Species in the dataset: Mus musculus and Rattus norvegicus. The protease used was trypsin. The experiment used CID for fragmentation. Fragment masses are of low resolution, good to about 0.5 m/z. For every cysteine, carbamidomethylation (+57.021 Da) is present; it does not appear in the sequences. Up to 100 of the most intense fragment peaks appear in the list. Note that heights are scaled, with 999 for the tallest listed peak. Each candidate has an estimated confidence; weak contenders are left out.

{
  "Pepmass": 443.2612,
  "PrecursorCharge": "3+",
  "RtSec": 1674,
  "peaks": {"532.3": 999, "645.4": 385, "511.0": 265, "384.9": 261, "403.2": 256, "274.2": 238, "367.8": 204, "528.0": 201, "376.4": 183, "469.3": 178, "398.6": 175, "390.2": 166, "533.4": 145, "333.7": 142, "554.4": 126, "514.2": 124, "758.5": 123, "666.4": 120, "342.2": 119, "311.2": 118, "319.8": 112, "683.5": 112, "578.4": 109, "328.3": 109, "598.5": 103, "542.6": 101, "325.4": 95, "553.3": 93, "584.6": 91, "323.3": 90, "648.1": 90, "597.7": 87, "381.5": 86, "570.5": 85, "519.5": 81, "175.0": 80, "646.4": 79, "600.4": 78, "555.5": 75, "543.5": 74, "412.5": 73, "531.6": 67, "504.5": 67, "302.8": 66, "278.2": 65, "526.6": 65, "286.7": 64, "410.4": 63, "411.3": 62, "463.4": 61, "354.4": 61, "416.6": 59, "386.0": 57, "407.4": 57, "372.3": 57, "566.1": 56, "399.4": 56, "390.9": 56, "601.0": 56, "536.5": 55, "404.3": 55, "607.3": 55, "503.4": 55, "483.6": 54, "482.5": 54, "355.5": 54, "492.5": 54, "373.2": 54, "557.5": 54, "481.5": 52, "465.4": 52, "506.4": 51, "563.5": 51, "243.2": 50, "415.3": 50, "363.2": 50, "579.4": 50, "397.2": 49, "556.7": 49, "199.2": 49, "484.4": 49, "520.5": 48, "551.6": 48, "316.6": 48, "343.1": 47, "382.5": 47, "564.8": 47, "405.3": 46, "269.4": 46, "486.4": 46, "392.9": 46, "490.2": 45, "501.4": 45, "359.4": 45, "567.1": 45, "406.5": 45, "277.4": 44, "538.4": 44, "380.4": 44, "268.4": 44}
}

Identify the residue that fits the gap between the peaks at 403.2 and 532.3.
Observed 129.1, residue mass 129.0, matched to glutamate (E).

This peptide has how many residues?
A total of 11 residues.

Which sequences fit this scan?
KKNAQLLEEVR (0.99)

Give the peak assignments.
175.0 → y1+
274.2 → y2+
323.3 → y5++
342.2 → b6++
403.2 → y3+
404.3 → y3+ 13C
532.3 → y4+
533.4 → y4+ 13C
570.5 → b5+
645.4 → y5+
646.4 → y5+ 13C
683.5 → b6+
758.5 → y6+